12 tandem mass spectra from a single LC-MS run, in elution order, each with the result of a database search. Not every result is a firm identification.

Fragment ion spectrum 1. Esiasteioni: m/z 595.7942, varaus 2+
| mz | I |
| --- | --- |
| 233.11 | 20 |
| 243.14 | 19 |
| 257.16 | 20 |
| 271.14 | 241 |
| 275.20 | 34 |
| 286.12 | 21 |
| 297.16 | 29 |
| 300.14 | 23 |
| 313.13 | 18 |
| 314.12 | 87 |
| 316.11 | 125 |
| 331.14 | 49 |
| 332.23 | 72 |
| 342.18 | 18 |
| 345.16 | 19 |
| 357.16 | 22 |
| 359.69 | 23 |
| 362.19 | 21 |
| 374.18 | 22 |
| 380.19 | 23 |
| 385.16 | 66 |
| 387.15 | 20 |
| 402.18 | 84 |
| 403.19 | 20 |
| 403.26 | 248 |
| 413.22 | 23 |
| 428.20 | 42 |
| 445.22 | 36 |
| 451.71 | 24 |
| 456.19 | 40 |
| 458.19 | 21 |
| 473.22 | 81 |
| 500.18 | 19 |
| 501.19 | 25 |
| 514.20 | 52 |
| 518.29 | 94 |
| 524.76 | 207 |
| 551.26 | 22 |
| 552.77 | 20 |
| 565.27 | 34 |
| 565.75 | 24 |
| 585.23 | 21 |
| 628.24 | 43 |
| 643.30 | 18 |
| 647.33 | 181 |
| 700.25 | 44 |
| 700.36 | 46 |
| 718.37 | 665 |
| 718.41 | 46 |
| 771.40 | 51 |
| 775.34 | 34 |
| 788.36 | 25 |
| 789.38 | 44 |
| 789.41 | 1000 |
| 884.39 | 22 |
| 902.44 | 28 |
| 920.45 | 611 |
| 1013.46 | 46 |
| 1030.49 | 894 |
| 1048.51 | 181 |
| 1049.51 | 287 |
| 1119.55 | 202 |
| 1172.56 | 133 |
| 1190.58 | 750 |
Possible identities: {"AAQMAAEDAGKK": "99%"}
Ions assigned: y8 at 789.41, y10-H2O at 1030.49, precursor at 1190.58, y7 at 718.37, y9 at 920.45, y4 at 403.26, b3 at 271.14, y10²⁺ at 524.76, y11 at 1119.55, y10 at 1048.51, y6 at 647.33, internal AED at 316.11, y5 at 518.29, b4 at 402.18, b5 at 473.22, y3 at 332.23, b4-NH3 at 385.16, y8-H2O at 771.40, internal AQM at 331.14, y7-H2O at 700.36, b5-NH3 at 456.19, y2 at 275.20, y9-H2O at 902.44, y7²⁺ at 359.69, a4 at 374.18, y11-H2O²⁺ at 551.26, internal AAED at 387.15, a3 at 243.14

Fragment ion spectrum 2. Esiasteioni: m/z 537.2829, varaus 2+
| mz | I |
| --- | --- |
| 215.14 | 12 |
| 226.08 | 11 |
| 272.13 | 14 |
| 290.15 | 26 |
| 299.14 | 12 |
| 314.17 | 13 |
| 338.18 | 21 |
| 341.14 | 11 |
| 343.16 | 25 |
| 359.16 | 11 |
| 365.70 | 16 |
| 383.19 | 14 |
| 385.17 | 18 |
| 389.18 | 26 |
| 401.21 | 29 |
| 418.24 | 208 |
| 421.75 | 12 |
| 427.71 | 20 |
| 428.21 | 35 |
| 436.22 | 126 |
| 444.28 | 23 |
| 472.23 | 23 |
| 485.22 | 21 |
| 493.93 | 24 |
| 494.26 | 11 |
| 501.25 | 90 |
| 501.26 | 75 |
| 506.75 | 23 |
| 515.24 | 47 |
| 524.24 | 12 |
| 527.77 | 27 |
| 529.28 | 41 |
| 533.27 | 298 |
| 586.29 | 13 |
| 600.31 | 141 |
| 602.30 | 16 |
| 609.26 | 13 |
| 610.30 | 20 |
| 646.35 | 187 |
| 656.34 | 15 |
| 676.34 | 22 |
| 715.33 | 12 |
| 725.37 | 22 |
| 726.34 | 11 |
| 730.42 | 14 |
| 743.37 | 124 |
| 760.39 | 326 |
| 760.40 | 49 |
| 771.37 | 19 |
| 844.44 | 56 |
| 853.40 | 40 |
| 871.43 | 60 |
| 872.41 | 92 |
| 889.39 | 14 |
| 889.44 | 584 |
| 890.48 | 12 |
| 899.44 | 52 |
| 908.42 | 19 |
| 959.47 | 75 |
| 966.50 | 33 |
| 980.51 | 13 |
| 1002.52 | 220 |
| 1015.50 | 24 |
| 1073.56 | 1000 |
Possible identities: {"ALENLDKDR": "99%"}
Ions assigned: precursor at 1073.56, y7 at 889.44, y4 at 533.27, y8 at 1002.52, y3 at 418.24, y5 at 646.35, y7-H2O²⁺ at 436.22, y6-NH3 at 743.37, y7-NH3 at 872.41, y7-H2O at 871.43, b8 at 899.44, y6 at 760.40, b4 at 428.21, y3-NH3 at 401.21, y2 at 290.15, b6 at 656.34, b3 at 314.17

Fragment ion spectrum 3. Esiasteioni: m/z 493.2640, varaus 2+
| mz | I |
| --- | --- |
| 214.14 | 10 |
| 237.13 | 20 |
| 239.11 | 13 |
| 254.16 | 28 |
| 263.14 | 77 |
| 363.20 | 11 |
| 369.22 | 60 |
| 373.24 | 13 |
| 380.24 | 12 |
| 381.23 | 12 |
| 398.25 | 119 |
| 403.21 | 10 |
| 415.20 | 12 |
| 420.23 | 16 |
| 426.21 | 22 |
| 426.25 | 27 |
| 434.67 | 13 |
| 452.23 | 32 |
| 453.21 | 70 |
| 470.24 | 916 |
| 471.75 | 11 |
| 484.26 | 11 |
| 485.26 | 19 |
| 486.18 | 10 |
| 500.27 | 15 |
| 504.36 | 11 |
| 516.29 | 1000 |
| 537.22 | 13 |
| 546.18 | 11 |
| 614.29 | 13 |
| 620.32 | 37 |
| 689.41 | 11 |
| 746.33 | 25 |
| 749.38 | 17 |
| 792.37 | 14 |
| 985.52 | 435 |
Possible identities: unknown

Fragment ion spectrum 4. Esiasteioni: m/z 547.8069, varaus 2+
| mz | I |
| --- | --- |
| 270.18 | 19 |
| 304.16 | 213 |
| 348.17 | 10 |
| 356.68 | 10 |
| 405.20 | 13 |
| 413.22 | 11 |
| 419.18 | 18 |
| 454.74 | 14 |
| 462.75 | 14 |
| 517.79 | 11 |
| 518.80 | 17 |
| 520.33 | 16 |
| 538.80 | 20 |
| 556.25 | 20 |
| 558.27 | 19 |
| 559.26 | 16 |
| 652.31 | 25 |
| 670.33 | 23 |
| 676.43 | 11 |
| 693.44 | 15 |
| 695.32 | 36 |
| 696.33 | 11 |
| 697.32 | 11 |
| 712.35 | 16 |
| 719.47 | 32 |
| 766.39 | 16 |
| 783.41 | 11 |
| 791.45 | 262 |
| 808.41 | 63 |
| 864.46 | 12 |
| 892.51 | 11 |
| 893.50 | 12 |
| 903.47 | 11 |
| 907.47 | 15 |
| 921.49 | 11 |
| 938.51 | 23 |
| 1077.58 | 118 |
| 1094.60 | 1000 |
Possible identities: {"GLVIHRDER": "99%"}
Ions assigned: precursor at 1094.60, b7 at 791.45, y2 at 304.16, y6-NH3 at 808.41, y5-NH3 at 695.32, precursor-H2O²⁺ at 538.80, y4-NH3 at 558.27, b3 at 270.18, y3 at 419.18, b5 at 520.33, y5 at 712.35, y7-NH3 at 907.47, y7²⁺ at 462.75, b8-NH3 at 903.47, b6 at 676.43, y6²⁺ at 413.22, y5-NH3²⁺ at 348.17, y5²⁺ at 356.68

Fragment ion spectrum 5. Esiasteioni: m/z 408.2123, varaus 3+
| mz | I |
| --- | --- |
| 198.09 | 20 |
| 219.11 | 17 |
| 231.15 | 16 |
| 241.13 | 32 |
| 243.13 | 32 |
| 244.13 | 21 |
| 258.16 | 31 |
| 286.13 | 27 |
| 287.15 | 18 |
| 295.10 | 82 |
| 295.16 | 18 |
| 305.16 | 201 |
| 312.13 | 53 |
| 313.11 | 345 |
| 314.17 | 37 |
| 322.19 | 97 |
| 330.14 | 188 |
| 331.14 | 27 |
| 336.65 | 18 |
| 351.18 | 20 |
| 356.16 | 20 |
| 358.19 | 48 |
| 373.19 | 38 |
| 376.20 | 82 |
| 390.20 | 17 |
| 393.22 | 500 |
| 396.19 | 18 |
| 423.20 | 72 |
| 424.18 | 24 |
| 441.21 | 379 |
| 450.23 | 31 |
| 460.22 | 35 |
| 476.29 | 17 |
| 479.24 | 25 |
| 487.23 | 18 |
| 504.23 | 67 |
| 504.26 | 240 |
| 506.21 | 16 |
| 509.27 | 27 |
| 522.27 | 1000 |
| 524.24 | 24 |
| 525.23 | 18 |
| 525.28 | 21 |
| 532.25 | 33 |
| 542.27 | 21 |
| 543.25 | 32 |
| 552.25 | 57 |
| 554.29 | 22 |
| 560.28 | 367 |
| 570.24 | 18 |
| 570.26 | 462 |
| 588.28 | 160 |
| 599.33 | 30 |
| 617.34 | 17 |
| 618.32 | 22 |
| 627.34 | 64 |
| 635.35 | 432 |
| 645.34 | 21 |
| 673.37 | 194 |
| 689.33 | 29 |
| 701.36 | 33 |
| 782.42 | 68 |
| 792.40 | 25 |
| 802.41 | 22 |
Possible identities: {"QS(-h2o)DKFLEAFR": "60%", "QSD(-h2o)KFLEAFR": "25%"}
Positional isomers that this scan does not fully resolve.
Ions assigned for the leading candidate: y4 at 522.27, y3 at 393.22, b5-H2O at 570.26, y5 at 635.35, b4 at 441.21, a5 at 560.28, b3 at 313.11, y4-H2O at 504.26, y2-NH3 at 305.16, a6 at 673.37, b5 at 588.28, y2 at 322.19, y3-NH3 at 376.20, b3-H2O at 295.10, b4-H2O at 423.20, y6 at 782.42, internal LEA at 314.17, internal S(-h2o)DKF at 460.22, b6 at 701.36, internal LE at 243.13, b5-NH3²⁺ at 286.13, b4-NH3 at 424.18, y5-NH3 at 618.32, internal DK at 244.13, b6²⁺ at 351.18, b2 at 198.09, y5-H2O at 617.34, internal AF at 219.11

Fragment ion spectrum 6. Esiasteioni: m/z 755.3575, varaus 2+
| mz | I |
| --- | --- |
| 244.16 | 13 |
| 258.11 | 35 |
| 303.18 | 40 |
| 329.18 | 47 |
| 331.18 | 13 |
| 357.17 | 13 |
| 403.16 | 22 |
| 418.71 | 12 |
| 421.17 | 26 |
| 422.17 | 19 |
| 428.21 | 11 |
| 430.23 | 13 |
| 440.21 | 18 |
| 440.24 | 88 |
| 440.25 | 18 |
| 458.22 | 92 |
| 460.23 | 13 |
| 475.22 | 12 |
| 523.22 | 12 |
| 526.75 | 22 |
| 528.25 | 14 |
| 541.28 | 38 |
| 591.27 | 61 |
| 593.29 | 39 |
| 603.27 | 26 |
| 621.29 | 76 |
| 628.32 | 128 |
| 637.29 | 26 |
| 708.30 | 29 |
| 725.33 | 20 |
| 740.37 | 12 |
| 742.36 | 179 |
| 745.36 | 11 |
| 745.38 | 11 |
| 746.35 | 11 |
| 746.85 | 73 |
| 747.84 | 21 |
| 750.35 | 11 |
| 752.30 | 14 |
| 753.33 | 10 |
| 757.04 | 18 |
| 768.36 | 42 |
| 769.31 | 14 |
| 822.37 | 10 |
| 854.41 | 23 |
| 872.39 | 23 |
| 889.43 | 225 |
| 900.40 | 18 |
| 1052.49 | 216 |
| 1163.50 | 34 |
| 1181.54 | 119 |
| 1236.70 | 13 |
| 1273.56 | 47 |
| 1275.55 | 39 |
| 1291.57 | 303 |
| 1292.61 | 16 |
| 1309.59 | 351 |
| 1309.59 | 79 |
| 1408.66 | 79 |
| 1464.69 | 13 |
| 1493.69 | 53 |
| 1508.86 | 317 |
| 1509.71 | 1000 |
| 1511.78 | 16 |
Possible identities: {"TVQEYFNSTHGAR": "99%"}
Ions assigned: precursor at 1509.71, y11-H2O at 1291.57, y8 at 889.43, y9 at 1052.49, y7 at 742.36, y6 at 628.32, y10 at 1181.54, b4 at 458.22, y4 at 440.24, y12 at 1408.66, y11 at 1309.59, b5 at 621.29, precursor-NH3²⁺ at 746.85, y10²⁺ at 591.27, b3 at 329.18, b6 at 768.36, y3 at 303.18, a5 at 593.29, y5 at 541.28, b5-H2O at 603.27, internal QEY at 421.17, y8-NH3 at 872.39, y9²⁺ at 526.75, internal QEY-H2O at 403.16, y7-NH3 at 725.33, b4-H2O at 440.21, internal VQE at 357.17, a4 at 430.23, b6-H2O at 750.35, precursor-H2O²⁺ at 746.35

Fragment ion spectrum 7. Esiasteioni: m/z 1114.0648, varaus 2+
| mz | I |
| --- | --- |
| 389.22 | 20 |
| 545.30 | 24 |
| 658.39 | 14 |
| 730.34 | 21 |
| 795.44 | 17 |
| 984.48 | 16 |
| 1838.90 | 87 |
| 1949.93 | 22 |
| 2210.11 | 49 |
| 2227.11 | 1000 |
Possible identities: {"FIQPEDGGQDVFVHIAAVER": "90%"}
Ions assigned: precursor at 2227.11, y17 at 1838.90, y5 at 545.30, y18-NH3 at 1949.93, b6 at 730.34, b3 at 389.22, y7 at 795.44, y6 at 658.39

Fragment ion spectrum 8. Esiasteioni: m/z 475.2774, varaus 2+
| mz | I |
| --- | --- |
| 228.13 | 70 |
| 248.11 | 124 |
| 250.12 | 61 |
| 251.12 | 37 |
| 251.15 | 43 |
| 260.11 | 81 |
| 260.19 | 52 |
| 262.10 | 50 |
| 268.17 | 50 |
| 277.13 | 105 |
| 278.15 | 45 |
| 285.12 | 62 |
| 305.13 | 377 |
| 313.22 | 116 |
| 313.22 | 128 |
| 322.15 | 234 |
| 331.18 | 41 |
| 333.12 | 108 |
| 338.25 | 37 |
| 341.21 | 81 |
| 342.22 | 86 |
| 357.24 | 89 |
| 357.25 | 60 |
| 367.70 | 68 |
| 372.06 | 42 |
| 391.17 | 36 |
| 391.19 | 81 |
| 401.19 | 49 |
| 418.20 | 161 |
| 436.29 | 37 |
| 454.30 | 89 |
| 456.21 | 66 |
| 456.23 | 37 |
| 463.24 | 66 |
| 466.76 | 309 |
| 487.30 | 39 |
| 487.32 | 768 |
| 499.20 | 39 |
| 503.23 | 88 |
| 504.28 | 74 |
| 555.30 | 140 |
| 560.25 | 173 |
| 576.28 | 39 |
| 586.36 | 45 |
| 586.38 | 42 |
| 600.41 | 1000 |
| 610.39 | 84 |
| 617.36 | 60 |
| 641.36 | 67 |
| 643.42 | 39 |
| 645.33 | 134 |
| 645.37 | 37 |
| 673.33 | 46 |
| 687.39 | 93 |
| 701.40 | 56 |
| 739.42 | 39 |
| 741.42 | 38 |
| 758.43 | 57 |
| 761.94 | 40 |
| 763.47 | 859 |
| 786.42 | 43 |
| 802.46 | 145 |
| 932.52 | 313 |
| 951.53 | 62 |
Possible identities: {"WYIGGIIK": "95%"}
Ions assigned: y6 at 600.41, y7 at 763.47, y5 at 487.32, precursor-NH3²⁺ at 466.76, a2 at 322.15, internal IGGI at 341.21, internal YIGG at 391.19, internal IGG at 228.13, b3 at 463.24, y2 at 260.19

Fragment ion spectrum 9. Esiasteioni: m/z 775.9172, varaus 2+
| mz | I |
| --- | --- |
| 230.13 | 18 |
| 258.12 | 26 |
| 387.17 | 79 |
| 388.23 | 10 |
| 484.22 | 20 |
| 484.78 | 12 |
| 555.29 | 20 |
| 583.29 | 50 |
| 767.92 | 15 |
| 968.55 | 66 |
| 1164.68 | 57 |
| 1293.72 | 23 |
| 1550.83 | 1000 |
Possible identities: none found

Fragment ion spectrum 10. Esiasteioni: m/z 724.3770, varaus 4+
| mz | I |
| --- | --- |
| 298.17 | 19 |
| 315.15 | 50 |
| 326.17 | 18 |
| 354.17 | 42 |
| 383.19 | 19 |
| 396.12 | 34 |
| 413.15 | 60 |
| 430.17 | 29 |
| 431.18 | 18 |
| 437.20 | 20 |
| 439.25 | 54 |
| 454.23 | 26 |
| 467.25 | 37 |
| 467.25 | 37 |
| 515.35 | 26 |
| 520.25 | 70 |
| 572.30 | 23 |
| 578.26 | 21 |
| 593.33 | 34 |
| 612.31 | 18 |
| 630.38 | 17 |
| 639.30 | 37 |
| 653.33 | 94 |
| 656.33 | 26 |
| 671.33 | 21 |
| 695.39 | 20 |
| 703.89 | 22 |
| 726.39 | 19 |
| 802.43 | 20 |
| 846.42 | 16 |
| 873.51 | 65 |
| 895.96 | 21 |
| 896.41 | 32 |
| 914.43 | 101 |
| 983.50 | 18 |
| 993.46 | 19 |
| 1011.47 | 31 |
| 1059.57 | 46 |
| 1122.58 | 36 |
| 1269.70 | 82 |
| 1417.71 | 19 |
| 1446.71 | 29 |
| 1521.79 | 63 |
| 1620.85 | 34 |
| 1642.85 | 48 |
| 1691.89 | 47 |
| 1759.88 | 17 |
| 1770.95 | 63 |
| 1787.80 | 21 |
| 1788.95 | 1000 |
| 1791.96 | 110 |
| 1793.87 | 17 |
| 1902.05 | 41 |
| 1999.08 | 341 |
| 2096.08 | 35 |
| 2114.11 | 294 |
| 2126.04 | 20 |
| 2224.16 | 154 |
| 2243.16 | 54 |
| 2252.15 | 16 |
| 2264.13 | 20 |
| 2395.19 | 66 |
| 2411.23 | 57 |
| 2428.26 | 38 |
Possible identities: {"(pyro)-EELIWQDPIPAVDHPLADDKDIAALK": "65%"}
Ions assigned: y17 at 1788.95, y19 at 1999.08, y20 at 2114.11, y21-H2O at 2224.16, b5 at 653.33, y12 at 1269.70, internal PAVDH at 520.25, y8 at 873.51, y14 at 1521.79, y17-H2O at 1770.95, y22-NH3 at 2411.23, a4 at 439.25, y16 at 1691.89, y10 at 1059.57, b3 at 354.17, y18 at 1902.05, y22 at 2428.26, b4 at 467.25, y20-H2O at 2096.08, y15 at 1620.85, internal PIPAVD at 593.33, b7 at 896.41, internal WQD at 430.17, internal QDPI at 454.23, y5 at 515.35, y13²⁺ at 703.89, y15-NH3²⁺ at 802.43, b8 at 993.46, internal PAVD at 383.19, a3 at 326.17, y6 at 630.38

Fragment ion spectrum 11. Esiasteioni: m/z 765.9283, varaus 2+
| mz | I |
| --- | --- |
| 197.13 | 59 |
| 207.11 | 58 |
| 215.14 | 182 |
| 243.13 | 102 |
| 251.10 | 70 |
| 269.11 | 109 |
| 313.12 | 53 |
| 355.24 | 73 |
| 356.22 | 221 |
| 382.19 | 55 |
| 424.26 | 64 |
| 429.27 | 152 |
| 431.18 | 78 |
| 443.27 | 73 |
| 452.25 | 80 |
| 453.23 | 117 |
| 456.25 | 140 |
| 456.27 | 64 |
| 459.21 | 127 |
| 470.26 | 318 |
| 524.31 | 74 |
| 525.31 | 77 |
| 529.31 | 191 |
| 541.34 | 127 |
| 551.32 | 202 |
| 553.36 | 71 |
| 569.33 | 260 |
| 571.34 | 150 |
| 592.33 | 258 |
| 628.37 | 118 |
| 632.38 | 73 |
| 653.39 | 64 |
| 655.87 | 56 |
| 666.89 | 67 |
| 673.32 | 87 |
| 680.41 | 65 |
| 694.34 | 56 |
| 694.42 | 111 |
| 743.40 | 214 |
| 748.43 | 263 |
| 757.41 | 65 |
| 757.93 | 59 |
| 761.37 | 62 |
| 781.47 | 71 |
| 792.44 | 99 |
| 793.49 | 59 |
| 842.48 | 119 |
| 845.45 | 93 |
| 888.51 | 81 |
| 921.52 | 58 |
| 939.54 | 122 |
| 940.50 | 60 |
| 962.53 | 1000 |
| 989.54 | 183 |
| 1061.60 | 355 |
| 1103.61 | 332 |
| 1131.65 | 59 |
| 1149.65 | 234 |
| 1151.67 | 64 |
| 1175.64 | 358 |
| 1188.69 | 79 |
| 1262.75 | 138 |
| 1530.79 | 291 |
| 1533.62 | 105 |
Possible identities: {"ELLNVVDRPILSY": "99%"}
Ions assigned: y8 at 962.53, y10 at 1175.64, y9 at 1061.60, b4 at 470.26, y6 at 748.43, b5 at 569.33, y5 at 592.33, b10 at 1149.65, b3 at 356.22, b5-H2O at 551.32, a2 at 215.14, b11 at 1262.75, b8 at 939.54, b4-NH3 at 453.23, y2 at 269.11, b2 at 243.13, y7-H2O at 845.45, b4-H2O at 452.25, y2-H2O at 251.10, b12-NH3²⁺ at 666.89, precursor-NH3²⁺ at 757.41, b10-H2O at 1131.65, b8-H2O at 921.52, y3 at 382.19

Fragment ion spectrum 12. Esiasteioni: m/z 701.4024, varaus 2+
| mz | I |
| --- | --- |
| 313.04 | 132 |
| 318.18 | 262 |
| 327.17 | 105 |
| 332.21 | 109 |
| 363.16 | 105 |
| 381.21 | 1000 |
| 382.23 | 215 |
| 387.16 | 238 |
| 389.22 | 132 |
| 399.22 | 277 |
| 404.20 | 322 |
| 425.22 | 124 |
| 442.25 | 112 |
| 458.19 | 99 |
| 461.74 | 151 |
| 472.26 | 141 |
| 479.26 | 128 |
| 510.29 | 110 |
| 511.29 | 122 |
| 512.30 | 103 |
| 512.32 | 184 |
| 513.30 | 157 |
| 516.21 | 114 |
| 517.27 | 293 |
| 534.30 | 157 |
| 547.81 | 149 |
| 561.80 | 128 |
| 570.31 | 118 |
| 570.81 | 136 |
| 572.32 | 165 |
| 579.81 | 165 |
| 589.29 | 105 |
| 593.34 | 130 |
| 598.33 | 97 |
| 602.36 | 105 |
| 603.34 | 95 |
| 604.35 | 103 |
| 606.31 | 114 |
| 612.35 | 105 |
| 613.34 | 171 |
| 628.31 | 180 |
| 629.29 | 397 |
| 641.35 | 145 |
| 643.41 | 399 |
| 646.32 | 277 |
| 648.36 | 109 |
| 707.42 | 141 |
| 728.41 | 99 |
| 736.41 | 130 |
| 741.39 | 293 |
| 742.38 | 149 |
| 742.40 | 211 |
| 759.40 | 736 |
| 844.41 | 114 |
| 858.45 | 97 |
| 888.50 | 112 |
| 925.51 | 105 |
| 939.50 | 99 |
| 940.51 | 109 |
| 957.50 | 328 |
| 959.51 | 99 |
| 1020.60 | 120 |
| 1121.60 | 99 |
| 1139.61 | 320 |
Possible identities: {"QAFGLELPTLSIL": "90%"}
Ions assigned: b7 at 759.40, y6 at 643.41, b6-NH3 at 629.29, b9 at 957.50, b4 at 404.20, b11-H2O at 1139.61, b7-H2O at 741.39, internal PTLS at 399.22, b6 at 646.32, b4-NH3 at 387.16, b6-H2O at 628.31, b7-NH3 at 742.38, y3 at 332.21, b9-H2O+i at 940.51, b9-H2O at 939.50

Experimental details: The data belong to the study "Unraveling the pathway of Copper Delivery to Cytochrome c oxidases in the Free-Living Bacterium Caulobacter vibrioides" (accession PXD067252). The sample comes from Caulobacter vibrioides NA1000. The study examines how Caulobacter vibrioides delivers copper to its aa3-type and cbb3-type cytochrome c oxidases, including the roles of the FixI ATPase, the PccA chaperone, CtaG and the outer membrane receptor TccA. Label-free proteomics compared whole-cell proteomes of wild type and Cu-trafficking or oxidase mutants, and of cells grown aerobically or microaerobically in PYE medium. enzyme=trypsin. Measured on timsTOF Pro.